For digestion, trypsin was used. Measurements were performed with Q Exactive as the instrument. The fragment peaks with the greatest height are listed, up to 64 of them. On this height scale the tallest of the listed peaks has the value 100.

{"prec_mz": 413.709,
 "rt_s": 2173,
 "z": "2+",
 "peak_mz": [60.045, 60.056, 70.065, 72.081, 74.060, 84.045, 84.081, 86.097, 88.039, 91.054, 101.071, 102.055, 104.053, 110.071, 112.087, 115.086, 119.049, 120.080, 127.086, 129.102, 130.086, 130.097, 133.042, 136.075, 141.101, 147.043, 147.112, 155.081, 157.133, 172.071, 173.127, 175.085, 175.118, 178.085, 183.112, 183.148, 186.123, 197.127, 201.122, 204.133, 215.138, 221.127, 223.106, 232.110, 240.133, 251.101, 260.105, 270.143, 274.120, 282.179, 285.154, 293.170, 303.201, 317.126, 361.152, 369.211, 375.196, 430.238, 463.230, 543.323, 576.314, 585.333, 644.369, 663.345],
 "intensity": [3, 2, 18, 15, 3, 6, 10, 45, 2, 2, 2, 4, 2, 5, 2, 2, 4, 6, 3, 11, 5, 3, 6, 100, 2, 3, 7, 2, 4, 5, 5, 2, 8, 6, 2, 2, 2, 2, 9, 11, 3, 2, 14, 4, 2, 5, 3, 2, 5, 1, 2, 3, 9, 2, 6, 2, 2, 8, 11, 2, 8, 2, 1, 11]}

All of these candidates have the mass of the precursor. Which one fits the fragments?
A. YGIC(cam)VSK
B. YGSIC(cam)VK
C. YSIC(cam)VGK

Answer: C (YSIC(cam)VGK).

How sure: 0.99
Peak assignments: Y immonium (136.075); L/I immonium (86.097); V immonium (72.081); a2 (223.106); y4 (463.230); y6 (663.345); y2 (204.133); y1-H2O (129.102); K-NH3 immonium (84.081); y3 (303.201); internal SI (201.122); y5 (576.314); y1 (147.112); C(cam) immonium (133.042); internal SIC(cam) (361.152); internal SI-CO (173.127); b2 (251.101); y1-NH3 (130.086); internal IC(cam) (274.120); internal C(cam)V-CO (232.110); S immonium (60.045); internal C(cam)V (260.105); y2-H2O (186.123); internal SI-H2O (183.112); internal C(cam)VG (317.126)